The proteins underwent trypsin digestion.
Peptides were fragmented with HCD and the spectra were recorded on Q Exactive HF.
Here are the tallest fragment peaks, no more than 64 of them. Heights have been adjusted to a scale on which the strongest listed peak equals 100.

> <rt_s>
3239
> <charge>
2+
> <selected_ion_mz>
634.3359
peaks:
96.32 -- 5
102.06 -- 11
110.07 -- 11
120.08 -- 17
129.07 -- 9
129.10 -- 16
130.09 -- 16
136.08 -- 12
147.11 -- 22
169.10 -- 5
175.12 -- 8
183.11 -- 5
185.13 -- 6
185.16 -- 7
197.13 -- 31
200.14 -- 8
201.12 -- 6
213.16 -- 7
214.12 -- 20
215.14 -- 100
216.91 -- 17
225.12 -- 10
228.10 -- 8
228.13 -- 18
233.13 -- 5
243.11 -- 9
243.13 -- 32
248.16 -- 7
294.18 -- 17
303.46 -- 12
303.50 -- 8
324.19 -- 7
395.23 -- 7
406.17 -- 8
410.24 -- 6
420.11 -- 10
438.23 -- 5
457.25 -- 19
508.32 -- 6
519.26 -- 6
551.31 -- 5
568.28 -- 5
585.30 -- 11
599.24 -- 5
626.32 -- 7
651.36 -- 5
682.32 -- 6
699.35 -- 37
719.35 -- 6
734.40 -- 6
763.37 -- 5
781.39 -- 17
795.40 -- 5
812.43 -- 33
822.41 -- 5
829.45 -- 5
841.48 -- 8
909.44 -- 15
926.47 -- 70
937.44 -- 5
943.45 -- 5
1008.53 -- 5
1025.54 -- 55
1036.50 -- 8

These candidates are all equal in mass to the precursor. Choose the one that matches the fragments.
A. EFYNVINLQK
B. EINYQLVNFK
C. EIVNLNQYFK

C, namely EIVNLNQYFK.

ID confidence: 99%
Marked peaks: y1 = 147.11, y2 = 294.18, y3 = 457.25, y4 = 585.30, y5 = 699.35, y6 = 812.43, y7 = 926.47, y8 = 1025.54, b2 = 243.13, y1-H2O = 129.10, y1-NH3 = 130.09, y4-NH3 = 568.28, y5-NH3 = 682.32, y6-NH3 = 795.40, y7-NH3 = 909.44, b2-H2O = 225.12, b3-H2O = 324.19, b4-H2O = 438.23, b5-H2O = 551.31, a1 = 102.06, a2 = 215.14, int. IV-CO = 185.16, int. NL-CO = 200.14, int. IV = 213.16, int. VN = 214.12, int. NL = 228.13, int. NQ = 243.11, int. NQY = 406.17, int. LNQY = 519.26, F immonium = 120.08, Y immonium = 136.08